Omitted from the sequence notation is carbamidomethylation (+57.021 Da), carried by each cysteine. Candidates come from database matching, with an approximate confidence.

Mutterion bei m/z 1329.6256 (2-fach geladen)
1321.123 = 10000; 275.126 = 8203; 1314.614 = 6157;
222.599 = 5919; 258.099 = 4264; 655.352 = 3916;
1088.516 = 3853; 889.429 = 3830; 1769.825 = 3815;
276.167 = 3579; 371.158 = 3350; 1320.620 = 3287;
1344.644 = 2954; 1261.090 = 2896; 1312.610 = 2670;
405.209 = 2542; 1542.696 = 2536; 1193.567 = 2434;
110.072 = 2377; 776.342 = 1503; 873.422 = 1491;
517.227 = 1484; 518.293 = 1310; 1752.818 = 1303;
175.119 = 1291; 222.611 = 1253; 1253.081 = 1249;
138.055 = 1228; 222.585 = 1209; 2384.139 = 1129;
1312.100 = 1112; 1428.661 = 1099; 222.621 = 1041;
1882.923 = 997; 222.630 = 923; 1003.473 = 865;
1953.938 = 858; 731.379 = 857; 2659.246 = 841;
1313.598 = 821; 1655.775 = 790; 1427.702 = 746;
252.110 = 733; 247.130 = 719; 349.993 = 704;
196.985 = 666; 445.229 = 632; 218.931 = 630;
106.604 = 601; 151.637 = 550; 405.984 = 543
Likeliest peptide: HHNQSTAINLNNPESQSMHLETR (0.99)
Modified residues: none | Monoisotopic mass: 2657.2365 Da | Matched intensity: 71% | Bond coverage: 17 of 22 | Source protein: Eukaryotic translation initiation factor 3 subunit A (EIF3A, Q14152) | Position in protein: 211-233 | Taxon: Homo sapiens | Stretches of unproven order: N3-Q4, S5-T6, P13-E14, S15-Q16, S17-M18
Assigned peaks:
parent-NH3++: 1321.12
b2: 275.13
y11: 1314.61
y5: 655.35
y9: 1088.52
b8: 889.43
y15: 1769.83
y2: 276.17
b3-H2O: 371.16
parent-H2O++: 1320.62
b12: 1344.64
y22++: 1261.09
y3: 405.21
y13: 1542.70
immonium H: 110.07
b7: 776.34
y7: 873.42
b4: 517.23
y4: 518.29
y1: 175.12
y21: 2384.14
y12: 1428.66
y16: 1882.92
b9: 1003.47
y17: 1953.94
y14: 1655.78
int(HN): 252.11
a2: 247.13

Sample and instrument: The sample material stems from Homo sapiens. Sample details: material: bladder tissue; method: LC-MS/MS, Q Exactive HF. Protein cleavage by trypsin. Fragmented using HCD.